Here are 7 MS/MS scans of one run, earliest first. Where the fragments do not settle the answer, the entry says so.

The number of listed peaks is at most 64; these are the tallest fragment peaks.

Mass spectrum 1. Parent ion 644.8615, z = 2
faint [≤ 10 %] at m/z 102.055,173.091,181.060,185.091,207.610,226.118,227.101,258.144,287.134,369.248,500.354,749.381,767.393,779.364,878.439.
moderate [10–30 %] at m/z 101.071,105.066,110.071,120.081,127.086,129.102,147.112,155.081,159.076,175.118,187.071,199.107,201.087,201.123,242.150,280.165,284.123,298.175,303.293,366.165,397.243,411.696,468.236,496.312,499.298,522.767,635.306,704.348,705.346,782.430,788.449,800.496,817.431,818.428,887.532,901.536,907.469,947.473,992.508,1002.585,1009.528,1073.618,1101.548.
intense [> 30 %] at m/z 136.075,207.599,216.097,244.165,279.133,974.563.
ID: SQATLSLAEIQK
Estimated confidence: medium
Also possible: none close
Fragment annotation:
216.097,b2+
129.102,y1-H2O+
788.449,y7+
1073.618,y10+
147.112,y1+
1002.585,y9+
901.536,y8+
101.071,immonium Q
287.134,b3+
258.144,y2-NH3+
102.055,immonium E

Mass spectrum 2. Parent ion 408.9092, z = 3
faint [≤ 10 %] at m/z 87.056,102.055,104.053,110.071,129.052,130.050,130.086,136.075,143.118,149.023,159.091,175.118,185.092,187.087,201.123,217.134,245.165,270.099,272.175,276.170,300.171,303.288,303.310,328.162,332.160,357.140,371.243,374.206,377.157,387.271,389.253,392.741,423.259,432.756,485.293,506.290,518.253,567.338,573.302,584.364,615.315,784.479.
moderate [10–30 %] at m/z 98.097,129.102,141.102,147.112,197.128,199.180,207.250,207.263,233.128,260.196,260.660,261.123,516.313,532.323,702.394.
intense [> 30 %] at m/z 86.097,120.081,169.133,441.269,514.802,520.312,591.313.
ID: KFISDIPYLK as its M+1 isotope
Estimated confidence: high
Also possible: none close
Cleavages seen: 7 of 9
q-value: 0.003
From protein: LINE-1 type transposase domain-containing protein 1 (L1td1, Q587J6)
Fragment annotation:
86.097,immonium L/I
520.312,y4+
591.313,b5+
120.081,immonium F
129.102,y1-H2O+
147.112,y1+
260.660,y4++
260.196,y2+
423.259,y3+
130.086,y1-NH3+
136.075,immonium Y
374.206,internal IPY
573.302,b5-H2O+
371.243,b3-H2O+
389.253,b3+
276.170,b2+

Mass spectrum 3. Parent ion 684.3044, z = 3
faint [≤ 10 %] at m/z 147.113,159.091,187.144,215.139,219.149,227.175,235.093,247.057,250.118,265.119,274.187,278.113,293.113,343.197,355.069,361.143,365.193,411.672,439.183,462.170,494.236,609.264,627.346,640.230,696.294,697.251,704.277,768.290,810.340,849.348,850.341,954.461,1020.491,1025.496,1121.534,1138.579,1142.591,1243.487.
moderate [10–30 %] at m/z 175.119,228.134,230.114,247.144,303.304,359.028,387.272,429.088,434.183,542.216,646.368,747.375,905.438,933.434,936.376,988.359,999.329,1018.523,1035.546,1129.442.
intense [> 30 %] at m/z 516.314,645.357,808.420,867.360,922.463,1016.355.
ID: VAGHEDSNGC(+45.99)INYEELVR
Estimated confidence: high
Also possible: none close
Cleavages seen: 15 of 17
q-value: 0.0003
Fragment annotation:
922.463,y7+
808.420,y6+
1016.355,b10+
645.357,y5+
867.360,b9+
516.314,y4+
905.438,y7-NH3+
175.119,y1+
1035.546,y8+
387.272,y3+
988.359,a10+
1018.523,y8-NH3+
999.329,b10-NH3+
1129.442,b11+
228.134,b3+
434.183,b9++
250.118,internal NY-CO
274.187,y2+
810.340,b8+
627.346,y5-H2O+
1243.487,b12+
696.294,b7+
850.341,b9-NH3+
278.113,internal NY
609.264,b6+
265.119,internal YE-CO
494.236,b5+
365.193,b4+
849.348,b9-H2O+
293.113,internal YE

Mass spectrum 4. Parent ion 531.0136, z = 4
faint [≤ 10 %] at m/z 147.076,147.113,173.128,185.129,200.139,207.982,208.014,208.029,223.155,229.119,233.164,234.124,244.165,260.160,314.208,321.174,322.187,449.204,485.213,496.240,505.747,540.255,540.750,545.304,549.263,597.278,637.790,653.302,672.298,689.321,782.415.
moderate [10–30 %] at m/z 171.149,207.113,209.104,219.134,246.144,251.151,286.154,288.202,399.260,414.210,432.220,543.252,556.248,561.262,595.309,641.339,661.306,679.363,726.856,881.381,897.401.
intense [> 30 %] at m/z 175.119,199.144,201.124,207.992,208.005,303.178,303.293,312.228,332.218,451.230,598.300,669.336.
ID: unassigned

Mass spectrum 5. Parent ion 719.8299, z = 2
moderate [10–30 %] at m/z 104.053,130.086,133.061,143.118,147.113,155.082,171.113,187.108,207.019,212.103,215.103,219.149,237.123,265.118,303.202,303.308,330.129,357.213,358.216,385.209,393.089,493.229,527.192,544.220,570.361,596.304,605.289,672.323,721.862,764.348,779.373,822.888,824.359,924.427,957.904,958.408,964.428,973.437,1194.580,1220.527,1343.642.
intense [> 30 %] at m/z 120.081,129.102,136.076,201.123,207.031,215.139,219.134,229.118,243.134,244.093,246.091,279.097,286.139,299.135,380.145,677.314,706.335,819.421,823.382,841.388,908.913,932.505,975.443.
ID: MNPNSPSITYDIS
Estimated confidence: fairly high
Also possible: none close
Cleavages seen: 4 of 12
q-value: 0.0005
From protein: Enhancer of rudimentary homolog (Erh, P84089)
Fragment annotation:
136.076,immonium Y
246.091,b2+
201.123,y2-H2O+
841.388,b8+
219.134,y2+
823.382,b8-H2O+
1220.527,b11+
544.220,b5+
824.359,b8-NH3+
104.053,immonium M
527.192,b5-NH3+
924.427,b9-H2O+

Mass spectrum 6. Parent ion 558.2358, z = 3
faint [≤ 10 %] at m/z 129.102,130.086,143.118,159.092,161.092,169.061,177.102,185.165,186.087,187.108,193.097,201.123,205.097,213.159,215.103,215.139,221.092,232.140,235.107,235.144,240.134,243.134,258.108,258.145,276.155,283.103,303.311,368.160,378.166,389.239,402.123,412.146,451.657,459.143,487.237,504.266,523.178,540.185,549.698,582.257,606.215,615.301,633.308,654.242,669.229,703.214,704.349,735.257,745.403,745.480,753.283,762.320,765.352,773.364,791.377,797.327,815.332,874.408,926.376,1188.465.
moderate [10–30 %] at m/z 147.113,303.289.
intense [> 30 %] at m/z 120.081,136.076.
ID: FGYVDFESAEDLEK, carrying an aluminium ion in place of three protons (+23.958 Da) at an undetermined site
Estimated confidence: fairly high
Also possible: none close
From protein: Nucleolin (Ncl, P09405)
Fragment annotation:
120.081,immonium F
136.076,immonium Y
147.113,y1+
129.102,y1-H2O+
276.155,y2+
258.145,y2-H2O+
205.097,b2+
459.143,internal GYVD(+23.96)
130.086,y1-NH3+
193.097,internal GY-CO
504.266,y4+
177.102,a2+
368.160,b3+
221.092,internal GY
402.123,internal YVD(+23.96)
633.308,y5+
791.377,y7+
389.239,y3+
753.283,b6+
215.139,internal LE-CO
243.134,internal LE
606.215,b5+
704.349,y6+
773.364,y7-H2O+
1188.465,y10-H2O+
615.301,y5-H2O+
487.237,y4-NH3+

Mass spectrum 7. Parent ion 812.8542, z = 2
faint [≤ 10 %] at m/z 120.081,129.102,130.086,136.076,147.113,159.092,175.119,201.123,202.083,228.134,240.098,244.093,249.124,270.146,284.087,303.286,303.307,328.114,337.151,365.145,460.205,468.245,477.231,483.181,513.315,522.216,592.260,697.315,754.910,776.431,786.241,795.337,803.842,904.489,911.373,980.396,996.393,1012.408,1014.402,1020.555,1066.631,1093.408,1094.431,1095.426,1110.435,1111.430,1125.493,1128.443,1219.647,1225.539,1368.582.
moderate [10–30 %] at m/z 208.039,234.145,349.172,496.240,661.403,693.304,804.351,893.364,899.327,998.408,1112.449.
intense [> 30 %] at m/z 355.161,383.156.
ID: QQGGEIILC(+45.99)DTC(+45.99)PR
Estimated confidence: fairly high
Also possible: none close
Cleavages seen: 7 of 13
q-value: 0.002
Fragment annotation:
899.327,y7+
1012.408,y8+
803.842,prec-H2O++
1368.582,y12+
483.181,b5-NH3+
786.241,y6+
522.216,y4+
1125.493,y9+
175.119,y1+
240.098,b2-NH3+

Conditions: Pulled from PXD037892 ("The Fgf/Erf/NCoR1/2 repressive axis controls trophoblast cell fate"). The sample analysed here came from Mus musculus. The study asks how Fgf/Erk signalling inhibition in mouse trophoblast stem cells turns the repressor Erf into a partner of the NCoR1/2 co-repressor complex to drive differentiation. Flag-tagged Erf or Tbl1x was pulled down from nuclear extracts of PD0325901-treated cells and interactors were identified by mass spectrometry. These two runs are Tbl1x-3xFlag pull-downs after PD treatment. Sample details: strain: TSGFP trophoblast stem cell line; material: trophoblast stem cells; genotype: Tbl1x-3xFlag overexpression; treatment: PD0325901; dose: 3 µM; extract: anti-FLAG co-immunoprecipitation of nuclear extract, on-bead digest; method: Q Exactive HF. The proteins had been digested by trypsin. MS/MS fragmentation: HCD.